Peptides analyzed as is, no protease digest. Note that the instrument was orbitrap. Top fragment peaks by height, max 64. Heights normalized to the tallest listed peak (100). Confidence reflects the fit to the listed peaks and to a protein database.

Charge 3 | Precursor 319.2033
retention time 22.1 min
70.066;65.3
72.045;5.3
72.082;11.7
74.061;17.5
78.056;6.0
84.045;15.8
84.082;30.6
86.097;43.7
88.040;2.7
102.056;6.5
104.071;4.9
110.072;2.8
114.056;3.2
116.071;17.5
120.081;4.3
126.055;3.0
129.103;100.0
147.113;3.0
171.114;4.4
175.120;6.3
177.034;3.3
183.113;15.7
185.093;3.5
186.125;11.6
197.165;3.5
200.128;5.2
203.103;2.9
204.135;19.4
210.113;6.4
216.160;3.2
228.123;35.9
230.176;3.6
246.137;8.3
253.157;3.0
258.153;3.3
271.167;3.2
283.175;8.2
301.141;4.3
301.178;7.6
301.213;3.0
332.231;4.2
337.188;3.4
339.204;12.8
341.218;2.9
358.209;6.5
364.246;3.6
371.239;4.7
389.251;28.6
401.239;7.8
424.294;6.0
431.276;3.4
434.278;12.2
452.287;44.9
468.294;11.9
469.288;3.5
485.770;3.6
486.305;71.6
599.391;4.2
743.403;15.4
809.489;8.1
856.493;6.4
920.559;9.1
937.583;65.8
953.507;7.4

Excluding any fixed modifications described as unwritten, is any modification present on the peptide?
None.

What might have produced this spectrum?
EVKLPGKGK
Est. probability: 0.99

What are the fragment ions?
70.066 = imm P | 72.082 = imm V | 74.061 = y1++ | 84.045 = imm E-H2O | 84.082 = imm K-NH3 | 86.097 = imm L/I | 102.056 = a1 | 129.103 = y1-H2O | 147.113 = y1 | 186.125 = y2-H2O | 204.135 = y2 | 283.175 = int. PGK | 332.231 = y3 | 339.204 = b3-H2O | 364.246 = y7++ | 371.239 = y4-H2O | 389.251 = y4 | 452.287 = b4-H2O | 486.305 = y5 | 599.391 = y6 | 809.489 = b8